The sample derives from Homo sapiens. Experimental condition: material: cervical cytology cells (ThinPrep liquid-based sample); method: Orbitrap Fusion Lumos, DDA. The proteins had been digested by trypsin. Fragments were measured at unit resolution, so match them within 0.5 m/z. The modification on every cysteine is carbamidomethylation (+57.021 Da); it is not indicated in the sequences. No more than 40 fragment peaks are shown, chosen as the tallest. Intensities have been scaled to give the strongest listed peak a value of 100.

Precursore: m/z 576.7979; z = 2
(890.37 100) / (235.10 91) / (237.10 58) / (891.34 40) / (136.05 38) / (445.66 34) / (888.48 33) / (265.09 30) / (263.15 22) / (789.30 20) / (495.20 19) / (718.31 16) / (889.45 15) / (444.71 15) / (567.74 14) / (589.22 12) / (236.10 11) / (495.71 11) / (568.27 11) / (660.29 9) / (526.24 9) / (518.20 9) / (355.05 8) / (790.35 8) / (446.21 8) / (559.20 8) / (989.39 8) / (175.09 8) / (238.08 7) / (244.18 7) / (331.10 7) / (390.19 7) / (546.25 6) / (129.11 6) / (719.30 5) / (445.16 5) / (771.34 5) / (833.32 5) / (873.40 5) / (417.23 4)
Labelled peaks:
m/z 244.18: y2 +PK
m/z 331.10: y3 +S
m/z 546.25: y5 +SK
m/z 660.29: y6 +N
m/z 789.30: y7 +E
m/z 888.48: y8 +V
m/z 444.71: y8++
m/z 526.24: y9++ +Y
m/z 265.09: b2 +TY
m/z 129.11: y1-H2O
m/z 771.34: y7-H2O
m/z 589.22: b5-H2O
m/z 989.39: b9-NH3
m/z 237.10: a2
m/z 567.74: p-H2O++
m/z 136.05: imm. Y
m/z 790.35: y7 isotope
m/z 889.45: y8 isotope
Suggested sequence: TYVENSKSPK [0.99]
Calculated monoisotopic mass: 1151.5823 Da; Intensity explained: 41%; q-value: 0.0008; Source protein: Sciellin (SCEL, O95171); Location: 583-592; Precursor neutral mass: 1151.581 Da; Stretches of unproven order: S6-K7, P9-K10